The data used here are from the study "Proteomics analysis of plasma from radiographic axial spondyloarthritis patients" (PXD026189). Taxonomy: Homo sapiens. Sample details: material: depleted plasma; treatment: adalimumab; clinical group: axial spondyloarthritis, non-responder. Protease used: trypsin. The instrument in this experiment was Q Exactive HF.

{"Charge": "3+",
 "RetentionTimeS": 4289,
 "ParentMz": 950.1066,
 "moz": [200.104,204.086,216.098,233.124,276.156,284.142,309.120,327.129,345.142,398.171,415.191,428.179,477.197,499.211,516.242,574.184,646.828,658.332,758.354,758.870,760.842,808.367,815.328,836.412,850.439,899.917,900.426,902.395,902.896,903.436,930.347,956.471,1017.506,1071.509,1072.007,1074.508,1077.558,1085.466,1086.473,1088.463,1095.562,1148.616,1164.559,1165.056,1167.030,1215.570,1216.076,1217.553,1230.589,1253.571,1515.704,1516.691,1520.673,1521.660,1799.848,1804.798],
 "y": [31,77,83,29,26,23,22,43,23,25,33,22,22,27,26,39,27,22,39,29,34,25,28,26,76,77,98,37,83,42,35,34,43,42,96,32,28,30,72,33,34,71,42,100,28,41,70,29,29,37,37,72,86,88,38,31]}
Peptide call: SGAQATWTELPWPHEKVDGALC(triox)M(ox)EK, 40%
Precursor neutral mass: 2847.298 Da
Peak annotations:
216.098: b3
276.156: y2
327.129: b4-NH3
398.171: b5-NH3
415.191: b5
499.211: b6-NH3
516.242: b6
574.184: y4
760.842: y13²⁺
815.328: y7
902.395: y15²⁺
930.347: y8
1167.030: y19²⁺
1217.553: y20²⁺
1520.673: y13